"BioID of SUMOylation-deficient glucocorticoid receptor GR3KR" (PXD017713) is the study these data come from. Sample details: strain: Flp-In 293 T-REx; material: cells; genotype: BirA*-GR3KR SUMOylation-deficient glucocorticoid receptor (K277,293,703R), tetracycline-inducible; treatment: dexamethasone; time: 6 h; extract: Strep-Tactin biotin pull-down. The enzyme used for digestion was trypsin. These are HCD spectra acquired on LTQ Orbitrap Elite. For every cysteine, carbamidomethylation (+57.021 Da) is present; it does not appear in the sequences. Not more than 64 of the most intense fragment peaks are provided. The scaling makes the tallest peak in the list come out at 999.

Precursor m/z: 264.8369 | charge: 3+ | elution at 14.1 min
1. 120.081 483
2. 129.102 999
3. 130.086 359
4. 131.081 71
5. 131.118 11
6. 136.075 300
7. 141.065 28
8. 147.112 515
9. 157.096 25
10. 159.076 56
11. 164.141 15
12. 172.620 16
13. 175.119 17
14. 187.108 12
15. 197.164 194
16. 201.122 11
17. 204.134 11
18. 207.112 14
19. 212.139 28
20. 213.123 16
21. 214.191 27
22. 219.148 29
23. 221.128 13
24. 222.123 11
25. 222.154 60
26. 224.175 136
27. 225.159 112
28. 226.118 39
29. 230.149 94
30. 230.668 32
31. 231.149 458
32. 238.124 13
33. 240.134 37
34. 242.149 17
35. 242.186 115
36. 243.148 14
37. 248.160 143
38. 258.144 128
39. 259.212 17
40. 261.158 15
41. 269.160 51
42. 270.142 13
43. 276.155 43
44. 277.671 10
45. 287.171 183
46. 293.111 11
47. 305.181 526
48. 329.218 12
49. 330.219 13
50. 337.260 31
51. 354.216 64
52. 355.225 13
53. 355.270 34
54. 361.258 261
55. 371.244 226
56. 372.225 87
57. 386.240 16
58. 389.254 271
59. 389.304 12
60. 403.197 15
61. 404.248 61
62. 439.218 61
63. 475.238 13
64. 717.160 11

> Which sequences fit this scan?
{"KIFVGTK": 0.99}

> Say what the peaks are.
120.081 → immonium F
129.102 → y(1)-H2O+
130.086 → y(1)-NH3+
131.081 → internal GT-CO
141.065 → internal GT-H2O
147.112 → y(1)+
157.096 → internal VG
159.076 → internal GT
214.191 → a(2)+
224.175 → b(2)-H2O+
225.159 → b(2)-NH3+
230.149 → y(2)-H2O+
240.134 → internal VGT-H2O
242.186 → b(2)+
248.160 → y(2)+
258.144 → internal VGT
261.158 → internal IF
287.171 → y(3)-H2O+
305.181 → y(3)+
361.258 → a(3)+
371.244 → b(3)-H2O+
372.225 → b(3)-NH3+
386.240 → y(4)-H2O+
389.254 → b(3)+
404.248 → y(4)+

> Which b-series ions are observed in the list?
b2 and b3.

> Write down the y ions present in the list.
y1, y2, y3 and y4.

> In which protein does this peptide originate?
Small ribosomal subunit protein eS4, X isoform (RPS4X, P62701), residues 128 to 134.